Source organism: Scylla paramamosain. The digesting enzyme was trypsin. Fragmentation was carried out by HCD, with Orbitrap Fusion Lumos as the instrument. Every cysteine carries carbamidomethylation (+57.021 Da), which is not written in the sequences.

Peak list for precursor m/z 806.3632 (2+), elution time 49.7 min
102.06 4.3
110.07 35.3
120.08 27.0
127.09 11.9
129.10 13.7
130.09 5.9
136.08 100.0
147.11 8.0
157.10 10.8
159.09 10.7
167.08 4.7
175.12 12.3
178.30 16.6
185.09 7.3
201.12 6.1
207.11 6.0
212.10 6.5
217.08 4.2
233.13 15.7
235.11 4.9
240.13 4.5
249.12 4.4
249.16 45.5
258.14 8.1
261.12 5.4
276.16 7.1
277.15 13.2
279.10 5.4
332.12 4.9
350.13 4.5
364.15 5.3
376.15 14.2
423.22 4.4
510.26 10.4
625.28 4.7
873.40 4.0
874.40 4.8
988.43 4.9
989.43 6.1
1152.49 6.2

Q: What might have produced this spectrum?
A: YLSPYDTFDSFEK
ID confidence: 99%
Other contenders: none in contention

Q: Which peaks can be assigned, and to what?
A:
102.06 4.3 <imm(E)>
110.07 35.3 <none>
120.08 27.0 <imm(F)>
127.09 11.9 <none>
129.10 13.7 <y1-H2O>
130.09 5.9 <y1-NH3>
136.08 100.0 <imm(Y)>
147.11 8.0 <y1>
157.10 10.8 <internal SP-CO>
159.09 10.7 <none>
167.08 4.7 <internal SP-H2O>
175.12 12.3 <none>
178.30 16.6 <none>
185.09 7.3 <internal SP>
201.12 6.1 <internal LS>
207.11 6.0 <internal SF-CO>
212.10 6.5 <none>
217.08 4.2 <internal DT>
233.13 15.7 <internal PY-CO>
235.11 4.9 <internal SF>
240.13 4.5 <none>
249.12 4.4 <internal TF>
249.16 45.5 <a2>
258.14 8.1 <y2-H2O>
261.12 5.4 <internal PY>
276.16 7.1 <y2>
277.15 13.2 <b2>
279.10 5.4 <internal YD>
332.12 4.9 <internal FDS-H2O>
350.13 4.5 <internal FDS>
364.15 5.3 <internal DTF>
376.15 14.2 <internal PYD>
423.22 4.4 <y3>
510.26 10.4 <y4>
625.28 4.7 <y5>
873.40 4.0 <y7>
874.40 4.8 <none>
988.43 4.9 <y8>
989.43 6.1 <y8 iso1>
1152.49 6.2 <none>

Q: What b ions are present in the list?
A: b2.